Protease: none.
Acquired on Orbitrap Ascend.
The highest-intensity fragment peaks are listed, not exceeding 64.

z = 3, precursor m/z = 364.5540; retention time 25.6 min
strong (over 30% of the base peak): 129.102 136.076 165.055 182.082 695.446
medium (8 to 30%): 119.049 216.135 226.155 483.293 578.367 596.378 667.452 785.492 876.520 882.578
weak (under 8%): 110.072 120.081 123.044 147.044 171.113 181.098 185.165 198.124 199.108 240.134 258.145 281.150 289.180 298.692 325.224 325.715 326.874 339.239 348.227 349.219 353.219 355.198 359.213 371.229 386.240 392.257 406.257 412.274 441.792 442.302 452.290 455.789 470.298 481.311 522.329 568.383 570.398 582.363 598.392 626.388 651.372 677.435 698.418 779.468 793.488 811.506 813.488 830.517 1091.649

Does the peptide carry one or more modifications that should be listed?
No, none.

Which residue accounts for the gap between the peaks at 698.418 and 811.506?
Gap 113.088: leucine or isoleucine (L/I), residue mass 113.084.

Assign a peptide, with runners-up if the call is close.
SKPKEKLVY (prob. 98%)

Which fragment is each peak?
136.076,Y immonium
182.082,y1
198.124,b2-H2O
199.108,b2-NH3
216.135,b2
281.150,y2
353.219,internal EKL-H2O
355.198,internal PKE
371.229,internal EKL
386.240,internal KEK
406.257,b7++
455.789,b8++
470.298,internal EKLV
483.293,internal KPKE
522.329,y4
596.378,internal PKEKL
651.372,y5
695.446,internal PKEKLV
698.418,b6
779.468,y6
793.488,b7-H2O
811.506,b7
876.520,y7
1091.649,precursor

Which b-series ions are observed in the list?
b2, b6, b7 and b8.

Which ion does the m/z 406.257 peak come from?
What appears at m/z 406.257 is b7++, namely the first 7 residues (SKPKEKL), charge 2+.

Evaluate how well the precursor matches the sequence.
Theoretical m/z = 364.5535, thus error = +1.4 ppm.

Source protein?
Plasma alpha-L-fucosidase (FUCA2, Q9BTY2), residues 388 to 396.